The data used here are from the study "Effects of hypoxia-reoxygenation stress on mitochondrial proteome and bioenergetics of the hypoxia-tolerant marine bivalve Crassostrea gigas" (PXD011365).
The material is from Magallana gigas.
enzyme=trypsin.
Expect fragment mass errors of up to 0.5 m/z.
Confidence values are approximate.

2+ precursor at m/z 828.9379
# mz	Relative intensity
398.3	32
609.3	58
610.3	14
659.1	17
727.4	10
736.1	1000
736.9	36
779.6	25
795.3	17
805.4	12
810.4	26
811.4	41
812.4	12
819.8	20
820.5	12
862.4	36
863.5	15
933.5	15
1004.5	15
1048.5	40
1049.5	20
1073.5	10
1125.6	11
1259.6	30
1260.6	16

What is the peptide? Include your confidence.
* VSPGPSQAAGPVPNPPGK - almost certain

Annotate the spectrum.
398.3 y4 | 609.3 y6 +PN | 805.4 y8 +PV | 862.4 y9 +G | 736.1 y16^2 | 779.6 y17^2 +S | 795.3 b9 | 1048.5 b12 +GPV | 1259.6 b14 +PN | 610.3 y6 iso1 | 863.5 y9 iso1 | 1049.5 b12 iso1 | 1260.6 b14 iso1

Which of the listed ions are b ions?
b9, b12 and b14.

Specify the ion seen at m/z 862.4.
At m/z 862.4: y9, corresponding to the last 9 residues (GPVPNPPGK), charge 1+.

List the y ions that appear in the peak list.
y4, y6, y8, y9, y16 and y17.